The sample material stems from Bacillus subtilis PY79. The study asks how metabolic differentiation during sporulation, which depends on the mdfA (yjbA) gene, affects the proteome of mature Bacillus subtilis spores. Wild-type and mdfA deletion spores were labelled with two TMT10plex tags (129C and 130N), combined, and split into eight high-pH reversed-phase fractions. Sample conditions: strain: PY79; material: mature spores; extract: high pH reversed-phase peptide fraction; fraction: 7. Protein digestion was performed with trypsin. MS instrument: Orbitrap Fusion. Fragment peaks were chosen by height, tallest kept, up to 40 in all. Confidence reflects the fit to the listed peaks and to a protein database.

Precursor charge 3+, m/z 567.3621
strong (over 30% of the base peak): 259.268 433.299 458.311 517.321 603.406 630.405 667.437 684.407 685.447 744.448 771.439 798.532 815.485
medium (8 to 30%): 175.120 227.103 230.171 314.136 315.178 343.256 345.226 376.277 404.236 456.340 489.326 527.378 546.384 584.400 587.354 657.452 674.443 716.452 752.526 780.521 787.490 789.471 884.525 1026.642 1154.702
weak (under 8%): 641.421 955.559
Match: [+229.1629]-IIAGTLLDAGIGK[+229.1629] 99%
Intensity explained: 42%
Bond coverage: 12 of 12
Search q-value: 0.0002
Measured neutral mass: 1699.064 Da
Fragment annotation:
y2+ 433.299
b5+ 685.447
b6+ 798.532
b5-H2O+ 667.437
y4+ 603.406
b6-H2O+ 780.521
tag ion 230.171
b4+ 584.400
y10++ 587.354
b8+ 1026.642
y3+ 546.384
b2+ 456.340
y1+ 376.277
y6+ 789.471
b3+ 527.378
y5+ 674.443
b1+ 343.256
a5+ 657.452
b10+ 1154.702